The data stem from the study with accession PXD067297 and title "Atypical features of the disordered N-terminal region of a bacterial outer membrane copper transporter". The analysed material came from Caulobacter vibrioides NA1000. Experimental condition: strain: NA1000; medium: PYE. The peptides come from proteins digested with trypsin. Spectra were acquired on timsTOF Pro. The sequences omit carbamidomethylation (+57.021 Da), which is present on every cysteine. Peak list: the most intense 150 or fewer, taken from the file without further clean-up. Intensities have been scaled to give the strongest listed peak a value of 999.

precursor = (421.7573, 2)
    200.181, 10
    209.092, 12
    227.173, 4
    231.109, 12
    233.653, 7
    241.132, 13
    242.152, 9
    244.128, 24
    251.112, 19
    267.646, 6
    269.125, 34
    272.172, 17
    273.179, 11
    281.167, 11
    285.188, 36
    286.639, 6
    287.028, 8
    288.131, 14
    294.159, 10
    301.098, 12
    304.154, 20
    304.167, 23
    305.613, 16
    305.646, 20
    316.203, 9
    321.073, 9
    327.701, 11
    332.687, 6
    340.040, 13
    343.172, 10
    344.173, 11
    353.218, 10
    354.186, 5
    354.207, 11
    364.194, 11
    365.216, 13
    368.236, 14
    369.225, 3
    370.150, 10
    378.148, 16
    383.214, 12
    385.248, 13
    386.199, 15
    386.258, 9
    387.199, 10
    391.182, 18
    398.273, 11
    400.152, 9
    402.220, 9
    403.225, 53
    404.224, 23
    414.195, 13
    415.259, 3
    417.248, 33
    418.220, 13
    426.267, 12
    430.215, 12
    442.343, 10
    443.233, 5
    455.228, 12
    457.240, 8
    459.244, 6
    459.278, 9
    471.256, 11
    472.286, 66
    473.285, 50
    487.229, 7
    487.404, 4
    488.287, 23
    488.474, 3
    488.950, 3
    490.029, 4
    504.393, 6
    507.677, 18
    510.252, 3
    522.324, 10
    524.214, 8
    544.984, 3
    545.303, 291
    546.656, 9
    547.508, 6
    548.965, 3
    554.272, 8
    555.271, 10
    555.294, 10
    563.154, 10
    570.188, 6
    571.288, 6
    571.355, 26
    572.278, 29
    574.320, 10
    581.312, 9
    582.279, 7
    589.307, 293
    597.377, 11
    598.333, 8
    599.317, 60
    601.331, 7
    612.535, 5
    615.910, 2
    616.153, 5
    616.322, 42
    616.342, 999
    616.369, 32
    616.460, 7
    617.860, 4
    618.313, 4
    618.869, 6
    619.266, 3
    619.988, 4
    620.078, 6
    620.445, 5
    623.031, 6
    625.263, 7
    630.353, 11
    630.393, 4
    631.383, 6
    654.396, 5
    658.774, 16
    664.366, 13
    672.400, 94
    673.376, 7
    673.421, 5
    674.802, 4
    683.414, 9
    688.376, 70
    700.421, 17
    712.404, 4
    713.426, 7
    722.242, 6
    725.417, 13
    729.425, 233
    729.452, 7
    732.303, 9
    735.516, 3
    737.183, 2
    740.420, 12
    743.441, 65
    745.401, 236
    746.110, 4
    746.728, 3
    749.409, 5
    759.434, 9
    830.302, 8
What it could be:
  LLAGALER: 99%
Modified residues: none
Calculated mass: 841.5022 Da
Bonds covered: 6 of 7
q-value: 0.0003
From protein: FAD/FMN-containing dehydrogenase (CCNA_03500, A0A0H3CD86)
Protein positions: 302-309
Measured neutral mass: 841.500 Da
Annotation: b2 at 227.173, internal LAG at 242.152, y2 at 304.167, y7^2+ at 365.216, y3 at 417.248, b5 at 426.267, y4-NH3 at 471.256, y4 at 488.287, y5 at 545.303, y6-H2O at 598.333, y6-NH3 at 599.317, y6 at 616.342, y7-NH3 at 712.404, y7 at 729.425